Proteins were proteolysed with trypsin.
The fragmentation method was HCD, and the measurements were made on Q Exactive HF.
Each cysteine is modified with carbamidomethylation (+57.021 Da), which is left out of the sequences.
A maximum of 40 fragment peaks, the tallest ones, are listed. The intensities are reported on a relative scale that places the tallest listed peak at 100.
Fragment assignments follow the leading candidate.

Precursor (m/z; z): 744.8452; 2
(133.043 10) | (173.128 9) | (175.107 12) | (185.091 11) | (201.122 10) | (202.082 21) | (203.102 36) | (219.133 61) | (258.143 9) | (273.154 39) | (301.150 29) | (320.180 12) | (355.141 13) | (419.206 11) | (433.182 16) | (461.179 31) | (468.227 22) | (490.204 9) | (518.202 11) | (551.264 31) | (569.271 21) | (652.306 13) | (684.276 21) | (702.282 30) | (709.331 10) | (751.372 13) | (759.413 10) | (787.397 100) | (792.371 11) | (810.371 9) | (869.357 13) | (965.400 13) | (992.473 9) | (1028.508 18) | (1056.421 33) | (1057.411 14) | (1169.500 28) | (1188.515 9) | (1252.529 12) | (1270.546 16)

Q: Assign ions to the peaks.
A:
m/z 219.133: y2
m/z 320.180: y3
m/z 787.397: y7
m/z 1028.508: y10
m/z 1188.515: y11
m/z 202.082: b3
m/z 301.150: b4
m/z 461.179: b5
m/z 518.202: b6
m/z 702.282: b8
m/z 1056.421: b11
m/z 1169.500: b12
m/z 1270.546: b13
m/z 201.122: y2-H2O
m/z 684.276: b8-H2O
m/z 1252.529: b13-H2O
m/z 273.154: a4
m/z 433.182: a5
m/z 490.204: a6
m/z 175.107: internal TT-CO
m/z 185.091: internal PS
m/z 203.102: internal TT
m/z 355.141: internal PPC
m/z 468.227: internal PPCI
m/z 569.271: internal PPCIT
m/z 652.306: internal PSPPCI
m/z 133.043: Imm-C(cam)

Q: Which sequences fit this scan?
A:
1. SGGVCGPSPPCITTV	99%

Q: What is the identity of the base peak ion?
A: That's y7 at m/z 787.397, in other words the last 7 residues (PPCITTV), charge 1+.

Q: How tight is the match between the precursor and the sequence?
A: theoretical_mz=744.8447; error=+0.7 ppm.

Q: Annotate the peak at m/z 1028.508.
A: m/z 1028.508 corresponds to y10, i.e. the last 10 residues (GPSPPCITTV), charge 1+.

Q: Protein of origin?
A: Keratin, type II cuticular Hb5 (Krt85, Q9Z2T6, Mus musculus), residues 84 to 98; the same sequence is also encoded elsewhere (other genes: 1).